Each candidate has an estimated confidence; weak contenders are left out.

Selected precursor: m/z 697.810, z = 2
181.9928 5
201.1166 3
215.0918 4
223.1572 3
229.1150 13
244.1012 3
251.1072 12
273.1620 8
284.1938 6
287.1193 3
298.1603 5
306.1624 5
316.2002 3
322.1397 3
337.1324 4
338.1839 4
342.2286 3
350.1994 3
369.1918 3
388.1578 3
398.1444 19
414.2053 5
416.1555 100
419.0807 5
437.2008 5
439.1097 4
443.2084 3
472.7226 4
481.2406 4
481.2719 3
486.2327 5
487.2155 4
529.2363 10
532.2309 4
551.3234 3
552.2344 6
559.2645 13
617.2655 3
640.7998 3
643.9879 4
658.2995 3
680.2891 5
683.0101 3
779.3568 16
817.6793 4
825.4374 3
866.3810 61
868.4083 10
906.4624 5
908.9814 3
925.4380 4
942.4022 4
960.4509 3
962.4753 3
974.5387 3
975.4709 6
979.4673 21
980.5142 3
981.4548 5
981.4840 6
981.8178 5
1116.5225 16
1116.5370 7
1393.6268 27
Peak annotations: 306.1624 y2; 437.2008 y3; 552.2344 y4; 680.2891 y5; 779.3568 y6; 866.3810 y7; 979.4673 y8; 1116.5225 y9; 416.1555 b3; 529.2363 b4; 481.2406 y8-H2O^2; 398.1444 b3-H2O; 251.1072 a2; 388.1578 a3; 338.1839 int. HIS
Putative peptide: DYHISVQDMMR
Confidence in the match: confident, 99%
Monoisotopic mass: 1393.6119 Da; Matched intensity: 54%; From protein: ATP synthase peripheral stalk subunit b, mitochondrial (Atp5pb, P19511); Location: 198-208; Protein's organism: Rattus norvegicus; Precursor neutral mass: 1393.605 Da; Cleavage: one end was not made by the enzyme; Residues the ladder does not order: D1-Y2, M10-R11

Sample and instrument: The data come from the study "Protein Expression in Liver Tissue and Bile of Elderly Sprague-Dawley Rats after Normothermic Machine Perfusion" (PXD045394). The sample is from Rattus norvegicus. The sample: strain: Sprague-Dawley; material: liver tissue. Protease used: trypsin. The spectra were recorded on impact II.